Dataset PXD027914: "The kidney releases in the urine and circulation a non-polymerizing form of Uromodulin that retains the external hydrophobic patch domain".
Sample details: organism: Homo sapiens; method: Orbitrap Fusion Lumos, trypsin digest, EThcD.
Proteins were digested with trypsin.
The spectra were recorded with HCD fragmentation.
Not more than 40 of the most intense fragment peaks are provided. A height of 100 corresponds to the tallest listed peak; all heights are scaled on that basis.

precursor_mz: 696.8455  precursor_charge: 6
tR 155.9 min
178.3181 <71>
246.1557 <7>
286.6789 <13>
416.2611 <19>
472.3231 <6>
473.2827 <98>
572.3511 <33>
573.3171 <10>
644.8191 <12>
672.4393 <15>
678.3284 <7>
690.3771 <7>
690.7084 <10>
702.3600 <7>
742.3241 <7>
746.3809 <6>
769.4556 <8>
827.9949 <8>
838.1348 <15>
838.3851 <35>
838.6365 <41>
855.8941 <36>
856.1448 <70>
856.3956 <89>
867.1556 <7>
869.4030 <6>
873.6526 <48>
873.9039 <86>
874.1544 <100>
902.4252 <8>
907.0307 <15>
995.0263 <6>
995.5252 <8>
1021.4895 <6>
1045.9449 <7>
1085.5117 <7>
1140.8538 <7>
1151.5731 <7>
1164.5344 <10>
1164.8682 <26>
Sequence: RPYTLDYIEHIFTEFDELHGDRHFSDDAAIVGGIAR (90%)
Precursor mass error: +3.7 ppm
Explained intensity: 25%
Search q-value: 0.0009
Measured neutral mass: 4175.029 Da
Stretches of unproven order: R1-D6, Y7-E9, I11-E17, L18-A28, G33-I34, A35-R36
Labelled peaks: 246.1557: y_2, 286.6789: y_6++, 416.2611: y_4, 473.2827: y_5, 572.3511: y_6, 644.8191: b_10++, 746.3809: b_6, 1085.5117: b_17++, 1140.8538: b_28+++, 1151.5731: b_9, 1164.5344: b_29+++, 1164.8682: b_29+++ M+1